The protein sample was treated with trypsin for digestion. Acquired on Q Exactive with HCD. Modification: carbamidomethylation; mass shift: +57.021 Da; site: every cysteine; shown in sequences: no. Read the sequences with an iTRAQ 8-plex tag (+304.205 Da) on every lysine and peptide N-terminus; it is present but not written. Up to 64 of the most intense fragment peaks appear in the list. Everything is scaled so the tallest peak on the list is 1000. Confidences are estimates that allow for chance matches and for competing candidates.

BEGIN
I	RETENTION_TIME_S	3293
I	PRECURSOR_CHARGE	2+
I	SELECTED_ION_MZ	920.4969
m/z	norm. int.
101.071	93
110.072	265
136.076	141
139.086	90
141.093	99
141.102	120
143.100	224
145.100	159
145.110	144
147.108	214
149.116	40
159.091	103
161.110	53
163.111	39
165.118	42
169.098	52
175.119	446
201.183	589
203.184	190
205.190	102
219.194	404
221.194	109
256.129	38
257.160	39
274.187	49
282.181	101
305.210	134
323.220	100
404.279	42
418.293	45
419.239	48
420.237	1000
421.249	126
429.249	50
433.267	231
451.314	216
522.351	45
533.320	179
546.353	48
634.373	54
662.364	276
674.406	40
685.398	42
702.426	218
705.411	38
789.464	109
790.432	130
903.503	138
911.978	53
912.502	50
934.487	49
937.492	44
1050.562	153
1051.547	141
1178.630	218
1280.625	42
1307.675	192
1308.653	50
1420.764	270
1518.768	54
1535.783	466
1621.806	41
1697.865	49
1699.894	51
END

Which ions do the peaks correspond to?
175.119 -> y1 +R, 274.187 -> y2 +V, 421.249 -> y3 +F, 702.426 -> y6 +PAL, 789.464 -> y7 +S, 903.503 -> y8 +N, 1050.562 -> y9 +F, 1178.630 -> y10 +Q, 1307.675 -> y11 +E, 1420.764 -> y12 +L, 420.237 -> b1 +D, 533.320 -> b2 +L, 662.364 -> b3 +E, 790.432 -> b4 +Q, 937.492 -> b5 +F, 1051.547 -> b6 +N, 257.160 -> y2-NH3, 685.398 -> y6-NH3, 634.373 -> a3, 911.978 -> precursor-NH3++, 141.102 -> PA-CO internal, 169.098 -> PA internal, 256.129 -> SPA internal, 282.181 -> PAL internal, 429.249 -> PALF internal, 101.071 -> Imm-Q, 305.210 -> tag ion

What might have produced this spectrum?
DLEQFNSPALFVR
Assignment confidence: 99%

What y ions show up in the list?
y1, y2, y3, y6, y7, y8, y9, y10, y11 and y12.